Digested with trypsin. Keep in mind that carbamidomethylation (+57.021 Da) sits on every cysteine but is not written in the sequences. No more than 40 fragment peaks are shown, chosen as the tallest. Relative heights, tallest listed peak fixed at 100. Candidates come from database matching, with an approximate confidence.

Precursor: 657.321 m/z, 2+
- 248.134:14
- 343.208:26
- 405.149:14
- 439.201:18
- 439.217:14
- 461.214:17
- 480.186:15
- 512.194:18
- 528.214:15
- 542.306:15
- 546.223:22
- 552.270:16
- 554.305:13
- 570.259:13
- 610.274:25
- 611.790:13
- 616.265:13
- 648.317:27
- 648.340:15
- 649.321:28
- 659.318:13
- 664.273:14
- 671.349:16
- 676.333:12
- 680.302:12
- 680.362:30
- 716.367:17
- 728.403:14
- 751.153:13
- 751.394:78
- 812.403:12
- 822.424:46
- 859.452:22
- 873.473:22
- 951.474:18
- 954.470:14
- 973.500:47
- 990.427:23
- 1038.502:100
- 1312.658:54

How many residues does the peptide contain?
The peptide has 11 residues.

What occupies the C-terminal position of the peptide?
K, that is, lysine.

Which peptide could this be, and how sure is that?
QFSEAAQLYEK - 99%

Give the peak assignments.
- y3, 439.217
- b5-NH3, 546.223
- b6-H2O, 616.265
- precursor-H2O²⁺, 648.317
- y5, 680.362
- y6, 751.394
- y7, 822.424
- y8, 951.474
- b9, 1038.502